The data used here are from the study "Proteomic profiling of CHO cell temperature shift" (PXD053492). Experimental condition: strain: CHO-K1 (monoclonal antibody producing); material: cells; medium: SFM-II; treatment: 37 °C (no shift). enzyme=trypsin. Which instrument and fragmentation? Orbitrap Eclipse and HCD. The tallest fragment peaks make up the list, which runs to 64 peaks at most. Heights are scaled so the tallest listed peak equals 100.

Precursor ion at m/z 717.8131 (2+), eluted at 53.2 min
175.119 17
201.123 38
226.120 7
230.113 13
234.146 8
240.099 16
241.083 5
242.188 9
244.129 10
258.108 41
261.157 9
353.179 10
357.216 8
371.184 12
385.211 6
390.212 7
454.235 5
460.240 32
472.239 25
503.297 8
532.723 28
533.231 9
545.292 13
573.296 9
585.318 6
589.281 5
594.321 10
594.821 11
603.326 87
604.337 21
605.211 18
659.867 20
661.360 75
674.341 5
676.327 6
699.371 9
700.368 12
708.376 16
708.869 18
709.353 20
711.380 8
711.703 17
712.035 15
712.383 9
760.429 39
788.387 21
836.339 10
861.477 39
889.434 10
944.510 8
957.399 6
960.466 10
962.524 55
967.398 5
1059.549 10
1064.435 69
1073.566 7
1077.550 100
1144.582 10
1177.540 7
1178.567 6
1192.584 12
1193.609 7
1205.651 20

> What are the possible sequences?
QEIPMC(+57.02)TDPESK
ID confidence: near certain

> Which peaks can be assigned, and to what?
a2	230.113
y2	234.146
b2-H2O	240.099
b2-NH3	241.083
b2	258.108
b3-H2O	353.179
y4	460.240
y9^2	532.723
y6	676.327
y7	836.339
b8-H2O	957.399
y8	967.398
y9	1064.435
y10	1177.540
Probable second peptide in the scan: DIKDTTVGTLSQR [z=2] - y1 175.119, b3 357.216, y3 390.212, b4 472.239, y4 503.297, y5 604.337, y6 661.360, y7 760.429, y8 861.477, y9 962.524, y10 1077.550, y11 1205.651